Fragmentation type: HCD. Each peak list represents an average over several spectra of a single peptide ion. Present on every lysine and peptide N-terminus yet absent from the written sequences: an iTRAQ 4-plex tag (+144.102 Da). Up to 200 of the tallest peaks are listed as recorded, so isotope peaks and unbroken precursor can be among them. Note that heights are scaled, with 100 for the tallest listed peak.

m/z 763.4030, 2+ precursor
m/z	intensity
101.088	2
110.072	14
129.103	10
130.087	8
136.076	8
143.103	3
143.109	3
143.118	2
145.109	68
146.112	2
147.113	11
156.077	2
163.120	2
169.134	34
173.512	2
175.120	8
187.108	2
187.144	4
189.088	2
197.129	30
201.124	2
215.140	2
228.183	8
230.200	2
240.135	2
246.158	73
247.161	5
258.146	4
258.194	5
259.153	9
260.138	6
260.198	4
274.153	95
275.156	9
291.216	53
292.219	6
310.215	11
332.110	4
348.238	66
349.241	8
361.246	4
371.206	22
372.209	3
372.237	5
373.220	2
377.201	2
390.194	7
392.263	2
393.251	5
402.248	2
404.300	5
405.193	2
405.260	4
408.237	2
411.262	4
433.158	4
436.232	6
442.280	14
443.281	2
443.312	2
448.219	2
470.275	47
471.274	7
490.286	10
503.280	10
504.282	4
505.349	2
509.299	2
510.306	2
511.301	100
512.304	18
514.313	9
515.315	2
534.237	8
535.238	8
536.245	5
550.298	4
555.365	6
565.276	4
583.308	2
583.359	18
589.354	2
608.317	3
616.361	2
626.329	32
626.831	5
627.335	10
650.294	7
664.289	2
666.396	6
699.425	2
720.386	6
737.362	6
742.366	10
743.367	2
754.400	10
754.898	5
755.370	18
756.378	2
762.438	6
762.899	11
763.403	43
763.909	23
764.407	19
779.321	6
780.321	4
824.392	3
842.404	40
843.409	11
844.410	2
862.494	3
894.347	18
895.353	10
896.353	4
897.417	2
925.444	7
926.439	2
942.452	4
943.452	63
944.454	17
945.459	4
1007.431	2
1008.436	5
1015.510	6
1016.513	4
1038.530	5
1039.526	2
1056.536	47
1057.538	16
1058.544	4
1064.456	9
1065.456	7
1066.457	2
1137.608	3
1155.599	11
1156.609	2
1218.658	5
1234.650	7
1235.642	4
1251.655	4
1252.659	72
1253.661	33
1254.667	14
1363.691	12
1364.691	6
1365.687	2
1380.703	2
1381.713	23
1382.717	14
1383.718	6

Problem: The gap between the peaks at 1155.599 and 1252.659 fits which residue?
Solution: The peaks are 97.060 apart, matching proline (P) with residue mass 97.053.

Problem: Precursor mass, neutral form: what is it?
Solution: It is 1524.791 Da, since (m/z − 1.00728) × 2 gives that value.

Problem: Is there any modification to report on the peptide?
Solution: No modifications to list.

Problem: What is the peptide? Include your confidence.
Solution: EPVLTSEDYGK [0.99]

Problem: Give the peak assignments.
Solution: 291.22 y1; 348.24 y2; 511.30 y3; 626.33 y4; 755.37 y5; 842.40 y6; 943.45 y7; 1056.54 y8; 1155.60 y9; 1252.66 y10; 274.15 b1; 371.21 b2; 470.28 b3; 583.36 b4; 1015.51 b8; 608.32 y4-H2O; 737.36 y5-H2O; 824.39 y6-H2O; 925.44 y7-H2O; 1038.53 y8-H2O; 1234.65 y10-H2O; 666.40 b5-H2O; 246.16 a1; 442.28 a3; 555.37 a4; 754.40 precursor-H2O^2; 763.40 precursor^2; 169.13 int PV-CO; 187.14 int LT-CO; 189.09 int TS; 197.13 int PV; 215.14 int LT; 310.22 int PVL; 332.11 int SED; 411.26 int PVLT; 433.16 int TSED; 627.34 int PVLTSE; 136.08 immonium Y; 145.11 intact tag; 146.11 intact tag 13C; 247.16 a1 13C; 275.16 b1 13C; 292.22 y1 13C; 349.24 y2 13C; 372.21 b2 13C; 443.28 a3 13C; 471.27 b3 13C; 512.30 y3 13C; 754.90 precursor-H2O^2 13C; 756.38 y5 13C; 763.91 precursor^2 13C; 764.41 precursor^2 13C2; 843.41 y6 13C; 844.41 y6 13C2; 926.44 y7-H2O 13C; 944.45 y7 13C; 945.46 y7 13C2; 1016.51 b8 13C; 1039.53 y8-H2O 13C; 1057.54 y8 13C; 1058.54 y8 13C2; 1156.61 y9 13C; 1235.64 y10-H2O 13C; 1253.66 y10 13C; 1254.67 y10 13C2

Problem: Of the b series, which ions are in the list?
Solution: b1, b2, b3, b4 and b8.

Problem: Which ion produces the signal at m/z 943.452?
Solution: The peak at m/z 943.452 is assigned to y7, which represents the last 7 residues (TSEDYGK), charge 1+.